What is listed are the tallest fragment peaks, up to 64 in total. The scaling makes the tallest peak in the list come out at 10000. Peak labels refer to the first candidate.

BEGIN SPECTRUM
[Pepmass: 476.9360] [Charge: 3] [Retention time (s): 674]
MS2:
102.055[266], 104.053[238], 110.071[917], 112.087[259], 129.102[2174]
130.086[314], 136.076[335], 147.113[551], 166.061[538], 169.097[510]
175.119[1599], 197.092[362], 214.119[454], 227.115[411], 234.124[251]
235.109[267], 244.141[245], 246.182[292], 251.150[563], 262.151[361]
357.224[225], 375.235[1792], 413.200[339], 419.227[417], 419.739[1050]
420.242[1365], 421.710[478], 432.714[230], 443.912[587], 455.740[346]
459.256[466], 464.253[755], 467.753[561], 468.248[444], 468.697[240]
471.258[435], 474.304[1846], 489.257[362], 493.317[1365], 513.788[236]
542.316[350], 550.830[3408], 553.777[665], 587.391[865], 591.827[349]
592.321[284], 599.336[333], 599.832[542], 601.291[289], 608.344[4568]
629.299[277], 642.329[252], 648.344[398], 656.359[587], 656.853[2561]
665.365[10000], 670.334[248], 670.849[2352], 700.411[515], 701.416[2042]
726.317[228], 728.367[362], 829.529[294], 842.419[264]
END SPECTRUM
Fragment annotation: 175.119: y1 | 262.151: y2 | 375.235: y3 | 474.304: y4 | 587.391: y5 | 829.529: y7 | 493.317: y8²⁺ | 550.830: y9²⁺ | 608.344: y10²⁺ | 665.365: y11²⁺ | 443.912: y11³⁺ | 214.119: b2 | 728.367: b6 | 842.419: b7 | 421.710: b7²⁺ | 244.141: y2-H2O | 357.224: y3-H2O | 542.316: y9-NH3²⁺ | 599.336: y10-H2O²⁺ | 599.832: y10-NH3²⁺ | 656.359: y11-H2O²⁺ | 656.853: y11-NH3²⁺ | 197.092: b2-NH3 | 413.200: b7-NH3²⁺ | 471.258: p-NH3³⁺ | 112.087: imm. R-NH3
Peptide call: VNDDRKNIVLSR, probability 99%
Modified residues: none
Chemical formula: C59H105N21O20
Calculated mass: 1427.7845 Da
Explained intensity: 61%
Cleavages seen: 11 of 11
From protein: 30S ribosomal protein S1 (Amuc_0247, B2UME1)
Location: 153-164
Neutral mass: 1427.786 Da
Order not fixed by the main ion series: none

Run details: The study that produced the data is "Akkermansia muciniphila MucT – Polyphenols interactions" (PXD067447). Material from Akkermansia muciniphila ATCC BAA-835 was analysed. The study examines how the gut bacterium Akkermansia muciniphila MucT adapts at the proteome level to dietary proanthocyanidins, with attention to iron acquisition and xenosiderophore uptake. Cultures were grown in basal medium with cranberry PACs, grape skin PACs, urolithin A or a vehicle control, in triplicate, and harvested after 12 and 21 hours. Sample conditions: strain: MucT (ATCC BAA-835); material: cells; medium: basal medium; treatment: vehicle control; time: 12 h. Enzyme used for proteolysis: trypsin. Setup: Orbitrap Exploris 480, HCD.